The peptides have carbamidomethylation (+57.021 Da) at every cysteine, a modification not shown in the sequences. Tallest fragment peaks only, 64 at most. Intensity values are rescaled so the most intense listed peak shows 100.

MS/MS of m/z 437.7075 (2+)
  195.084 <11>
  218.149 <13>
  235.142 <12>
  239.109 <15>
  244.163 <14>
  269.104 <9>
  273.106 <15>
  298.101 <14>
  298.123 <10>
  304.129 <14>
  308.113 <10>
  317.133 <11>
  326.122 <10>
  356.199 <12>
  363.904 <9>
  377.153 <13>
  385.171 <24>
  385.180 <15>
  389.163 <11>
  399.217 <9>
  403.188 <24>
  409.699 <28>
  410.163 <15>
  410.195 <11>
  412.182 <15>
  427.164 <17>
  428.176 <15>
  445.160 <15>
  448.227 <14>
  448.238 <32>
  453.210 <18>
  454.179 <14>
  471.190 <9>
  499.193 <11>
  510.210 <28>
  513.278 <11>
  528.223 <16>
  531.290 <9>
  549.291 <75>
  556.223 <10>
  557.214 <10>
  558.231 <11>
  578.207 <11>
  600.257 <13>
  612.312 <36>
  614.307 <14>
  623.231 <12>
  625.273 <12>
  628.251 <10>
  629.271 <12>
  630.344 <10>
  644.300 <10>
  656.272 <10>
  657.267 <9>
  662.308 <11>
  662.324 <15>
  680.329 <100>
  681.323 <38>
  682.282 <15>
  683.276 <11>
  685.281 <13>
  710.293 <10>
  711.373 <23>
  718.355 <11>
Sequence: GHMTTEAK (confidence 98%)
Modified residues: none
Molecular formula: C35H59N11O13S
Theoretical neutral mass: 873.4015 Da
Precursor mass error: -1.1 ppm
Intensity explained: 31%
Backbone bonds with an ion: 5 of 7
Protein: Cell division cycle 5-like protein (CDC5L, Q99459)
Position in protein: 701-708
Precursor neutral mass: 873.400 Da
Order not shown by the fragments: G1-H2, A7-K8
Labelled peaks: y2+ 218.149, b3-H2O+ 308.113, b3+ 326.122, y4+ 448.238, b5-H2O+ 510.210, b5+ 528.223, y5+ 549.291, a6+ 629.271, b6+ 657.267, y6-H2O+ 662.324, y6+ 680.329, b7-H2O+ 710.293

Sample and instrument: The material is from Homo sapiens. Sample details: material: esophagogastric junction tissue. The sample was digested using trypsin. Source instrument: autoflex.